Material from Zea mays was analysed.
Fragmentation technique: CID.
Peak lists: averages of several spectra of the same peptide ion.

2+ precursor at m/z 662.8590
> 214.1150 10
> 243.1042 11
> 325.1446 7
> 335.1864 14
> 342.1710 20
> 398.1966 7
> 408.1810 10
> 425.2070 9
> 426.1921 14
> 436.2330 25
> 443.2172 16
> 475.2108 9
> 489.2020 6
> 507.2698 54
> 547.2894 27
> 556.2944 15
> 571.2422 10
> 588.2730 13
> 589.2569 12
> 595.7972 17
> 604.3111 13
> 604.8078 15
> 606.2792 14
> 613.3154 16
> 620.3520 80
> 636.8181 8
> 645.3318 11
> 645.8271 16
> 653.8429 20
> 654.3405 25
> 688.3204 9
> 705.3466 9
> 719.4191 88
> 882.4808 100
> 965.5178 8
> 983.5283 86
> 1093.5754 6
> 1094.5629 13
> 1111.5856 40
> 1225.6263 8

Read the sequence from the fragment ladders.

The precursor at m/z 662.8590, charge 2+, has a neutral mass of 1323.703 Da.

y series, read from the C-terminus, beginning at water plus a proton (19.018):
y? 335.1864: +316.1686 = an unread stretch
y? 436.2330: +101.0466 = T
y? 507.2698: +71.0368 = A
y? 620.3520: +113.0822 = L/I
y? 719.4191: +99.0671 = V
y? 882.4808: +163.0617 = Y
y? 983.5283: +101.0475 = T
y? 1111.5856: +128.0573 = Q
y? 1225.6263: +114.0407 = N
From the last y ion to the whole peptide (MH+): 99.08 = V

Start at 1.007 (a proton) and follow the b series from the N-terminus:
b2 214.1150: +213.1077 = a mass that would fit G + R, or N + V
b3 342.1710: +128.0560 = Q
b4 443.2172: +101.0462 = T
b5 606.2792: +163.0620 = Y
b6 705.3466: +99.0674 = V

What the steps support is VNQTYVLAT[316.1686 Da]; they leave the rest open. Each L may be isoleucine.

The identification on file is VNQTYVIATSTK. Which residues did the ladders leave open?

Gap 316.1686 -> STK (316.175)
The peptide's calculated mass is 1323.703 Da.

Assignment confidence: 99%
Fragment ions: 335.1864 = y3; 436.2330 = y4; 507.2698 = y5; 620.3520 = y6; 719.4191 = y7; 882.4808 = y8; 983.5283 = y9; 1111.5856 = y10; 556.2944 = y10++; 1225.6263 = y11; 613.3154 = y11++; 214.1150 = b2; 342.1710 = b3; 443.2172 = b4; 606.2792 = b5; 705.3466 = b6; 965.5178 = y9-H2O; 1093.5754 = y10-H2O; 1094.5629 = y10-NH3; 547.2894 = y10-H2O++; 604.3111 = y11-H2O++; 604.8078 = y11-NH3++; 325.1446 = b3-NH3; 425.2070 = b4-H2O; 426.1921 = b4-NH3; 588.2730 = b5-H2O; 589.2569 = b5-NH3; 688.3204 = b6-NH3; 653.8429 = prec-H2O++; 654.3405 = prec-NH3++; 243.1042 = internal NQ